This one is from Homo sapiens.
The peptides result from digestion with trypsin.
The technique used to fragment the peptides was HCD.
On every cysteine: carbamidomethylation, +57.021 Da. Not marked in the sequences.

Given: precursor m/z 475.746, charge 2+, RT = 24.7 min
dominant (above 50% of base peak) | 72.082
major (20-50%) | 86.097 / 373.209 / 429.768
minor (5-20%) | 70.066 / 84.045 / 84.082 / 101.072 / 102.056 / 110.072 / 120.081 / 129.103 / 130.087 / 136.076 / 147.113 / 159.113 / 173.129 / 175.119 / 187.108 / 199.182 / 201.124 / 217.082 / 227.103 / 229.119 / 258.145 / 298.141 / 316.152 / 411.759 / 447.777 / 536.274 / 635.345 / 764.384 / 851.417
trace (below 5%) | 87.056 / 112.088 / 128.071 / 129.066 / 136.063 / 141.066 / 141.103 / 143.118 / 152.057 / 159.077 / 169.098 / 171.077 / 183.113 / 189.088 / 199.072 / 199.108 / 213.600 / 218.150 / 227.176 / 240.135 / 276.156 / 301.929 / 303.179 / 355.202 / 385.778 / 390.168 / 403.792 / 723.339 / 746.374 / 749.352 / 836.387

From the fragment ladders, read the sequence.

The neutral mass of the precursor (m/z 475.746, 2+) is 949.477 Da.

Beginning at water plus a proton (19.018), read the y ions from the C-terminus:
y1 147.113: +128.095 = K
y2 276.156: +129.043 = E
y3 373.209: +97.053 = P
y4 536.274: +163.065 = Y
y5 635.345: +99.071 = V
y6 764.384: +129.039 = E
y7 851.417: +87.033 = S
Subtracting the last y ion from MH+: 99.07 = V

The b ladder begins at 1.007 (a proton) and is read from the N-terminus:
b2 187.108: +186.101 = possibly S + V (order not shown)
b3 316.152: +129.044 = E

With a calculated mass of 949.476 Da, VSEVYPEK is the matched peptide.

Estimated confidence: very strong, 99%
Marked peaks:
m/z 72.082: imm(V)
m/z 373.209: y3
m/z 159.113: a2
m/z 147.113: y1
m/z 84.082: imm(K-17)
m/z 70.066: imm(P)
m/z 187.108: b2
m/z 851.417: y7
m/z 129.103: y1-18
m/z 536.274: y4
m/z 102.056: imm(E)
m/z 136.076: imm(Y)
m/z 227.103: internal-PE
m/z 316.152: b3
m/z 217.082: internal-SE
m/z 130.087: y1-17
m/z 258.145: y2-18
m/z 764.384: y6
m/z 201.124: internal-EV-28
m/z 635.345: y5
m/z 298.141: b3-18
m/z 229.119: internal-EV
m/z 84.045: imm(E-18)
m/z 276.156: y2
m/z 169.098: b2-18
m/z 355.202: y3-18
m/z 189.088: internal-SE-28
m/z 199.072: internal-SE-18
m/z 199.108: internal-PE-28
m/z 390.168: internal-YPE
m/z 746.374: y6-18